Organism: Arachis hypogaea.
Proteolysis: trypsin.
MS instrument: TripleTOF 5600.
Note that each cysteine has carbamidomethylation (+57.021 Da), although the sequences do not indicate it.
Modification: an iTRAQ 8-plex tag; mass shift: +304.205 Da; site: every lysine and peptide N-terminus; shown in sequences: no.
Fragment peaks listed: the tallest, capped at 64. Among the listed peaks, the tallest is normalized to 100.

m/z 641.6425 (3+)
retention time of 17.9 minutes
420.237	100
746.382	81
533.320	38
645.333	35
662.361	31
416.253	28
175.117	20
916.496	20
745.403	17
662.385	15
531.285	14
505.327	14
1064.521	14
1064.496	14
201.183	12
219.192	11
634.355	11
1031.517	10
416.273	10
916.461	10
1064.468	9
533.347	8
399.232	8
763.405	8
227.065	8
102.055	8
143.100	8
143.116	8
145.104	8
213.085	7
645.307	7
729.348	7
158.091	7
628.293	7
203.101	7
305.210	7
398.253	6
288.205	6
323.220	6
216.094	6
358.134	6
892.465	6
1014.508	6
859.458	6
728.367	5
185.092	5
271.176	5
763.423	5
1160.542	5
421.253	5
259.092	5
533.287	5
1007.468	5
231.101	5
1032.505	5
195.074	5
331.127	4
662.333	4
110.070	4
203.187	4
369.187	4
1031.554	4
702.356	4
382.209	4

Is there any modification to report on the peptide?
Negative.

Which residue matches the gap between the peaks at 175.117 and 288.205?
The separation is 113.088, consistent with leucine or isoleucine (L/I) at residue mass 113.084.

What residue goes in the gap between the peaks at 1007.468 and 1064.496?
Observed 57.028, residue mass 57.021, matched to glycine (G).

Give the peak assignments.
ion	m/z
y1 +R	175.117
y2 +L	288.205
y3 +Q	416.253
y4 +D	531.285
y5 +N	645.333
y6 +T	746.382
y7 +L	859.458
y8 +G	916.496
y9 +D	1031.517
y10 +E	1160.542
b1 +D	420.237
b2 +L	533.320
b3 +E	662.361
b4 +T	763.405
b5 +E	892.465
b6 +D	1007.468
b7 +G	1064.496
y1-NH3	158.091
y2-NH3	271.176
y3-H2O	398.253
y3-NH3	399.232
y5-NH3	628.293
y6-H2O	728.367
y6-NH3	729.348
b4-H2O	745.403
a2	505.327
a3	634.355
TN internal	216.094
TND internal	331.127
NDQ internal	358.134
imm E	102.055
tag ion	305.210
y9 isotope	1032.505

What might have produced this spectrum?
DLETEDGLTNDQLR (confidence 99%)